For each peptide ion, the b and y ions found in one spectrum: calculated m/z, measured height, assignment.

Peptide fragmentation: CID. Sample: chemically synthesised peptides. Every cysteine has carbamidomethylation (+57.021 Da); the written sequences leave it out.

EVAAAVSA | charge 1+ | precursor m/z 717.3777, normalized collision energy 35
300.155	2	b3
371.193	4	b4
418.230	3	y5
442.230	30	b5
489.267	4	y6
541.298	100	b6
628.330	38	b7

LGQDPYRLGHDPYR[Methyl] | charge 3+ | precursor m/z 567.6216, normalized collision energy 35
171.113	1	b2
189.135	3	y1
299.171	5	b3
351.172	10	y5++
352.198	2	y2
379.683	2	y6++
414.198	23	b4
415.711	6	b7++
436.225	6	y7++
449.251	69	y3
472.253	1	b8++
500.764	3	b9++
511.251	25	b5
514.275	5	y8++
595.807	5	y9++
626.807	46	b11++
644.333	100	y10++
674.314	1	b6
675.333	1	b12++
701.337	45	y5
701.847	22	y11++
756.865	4	b13++
758.358	7	y6
765.876	20	y12++
794.387	35	y13++
830.416	3	b7
871.442	3	y7
943.500	1	b8
1000.521	6	b9

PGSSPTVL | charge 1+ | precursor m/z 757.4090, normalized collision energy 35
231.170	2	y2
242.114	2	b3
329.146	12	b4
426.198	5	b5
429.271	64	y4
516.303	8	y5
527.246	9	b6
603.335	1	y6
626.314	100	b7

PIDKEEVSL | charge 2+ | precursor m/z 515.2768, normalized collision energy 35
211.144	21	b2
219.134	45	y2
292.158	2	b5++
318.202	5	y3
326.171	10	b3
356.679	2	b6++
406.213	22	b7++
410.208	2	y7++
447.245	6	y4
449.729	67	b8++
454.266	6	b4
576.288	1	y5
583.309	6	b5
704.383	7	y6
712.351	16	b6
811.420	85	b7
819.409	100	y7
898.452	21	b8
932.494	16	y8

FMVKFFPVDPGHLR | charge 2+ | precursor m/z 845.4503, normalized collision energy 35
279.116	2	b2
378.185	2	b3
506.280	2	b4
579.336	100	y5
653.348	10	b5
656.862	6	y11++
694.363	2	y6
701.852	1	b12++
706.396	3	y12++
800.416	20	b6
890.484	25	y8
996.538	2	b8
1037.553	17	y9
1111.564	63	b9
1184.621	14	y10
1312.716	1	y11

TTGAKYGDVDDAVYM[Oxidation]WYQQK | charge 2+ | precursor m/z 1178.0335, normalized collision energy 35
331.161	3	b4
403.230	6	y3
459.256	12	b5
562.249	4	b11++
566.293	28	y4
597.767	1	b12++
622.320	29	b6
647.302	3	b13++
674.306	6	y10++
679.341	6	b7
728.833	3	b14++
731.819	3	y11++
752.373	53	y5
794.368	74	b8
838.867	3	y13++
867.377	15	y14++
893.436	19	b9
895.391	9	b16++
899.408	41	y6
948.909	4	y15++
976.922	6	b17++
1008.463	54	b10
1012.957	6	y16++
1040.952	6	b18++
1048.475	13	y17++
1062.471	66	y7
1076.986	7	y18++
1104.981	7	b19++
1123.490	100	b11
1127.510	15	y19++
1161.540	87	y8
1194.527	13	b12
1232.577	78	y9
1293.596	46	b13
1347.604	41	y10
1456.659	16	b14
1462.631	21	y11
1561.699	37	y12
1603.694	15	b15
1676.726	1	y13
1733.748	25	y14
1789.774	6	b16
1896.811	10	y15
1952.837	6	b17

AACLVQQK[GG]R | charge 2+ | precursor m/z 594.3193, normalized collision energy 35
175.119	3	y1
303.112	26	b3
386.725	2	y5++
416.196	27	b4
417.257	36	y2
443.267	3	y6++
507.263	5	b8++
515.265	58	b5
523.282	74	y7++
545.315	54	y3
558.801	16	y8++
643.323	13	b6
673.374	100	y4
771.382	11	b7
772.442	52	y5
885.526	32	y6
1013.520	16	b8
1045.557	2	y7

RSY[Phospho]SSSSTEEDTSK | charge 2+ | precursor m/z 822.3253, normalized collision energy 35
244.140	3	b2
335.193	58	y3
450.219	17	y4
579.262	17	y5
661.234	7	b5
708.305	21	y6
744.275	15	y13++
748.266	9	b6
809.352	10	y7
835.298	3	b7
896.384	30	y8
983.416	18	y9
1065.388	24	b9
1070.448	4	y10
1194.431	22	b10
1309.458	100	b11
1410.506	9	b12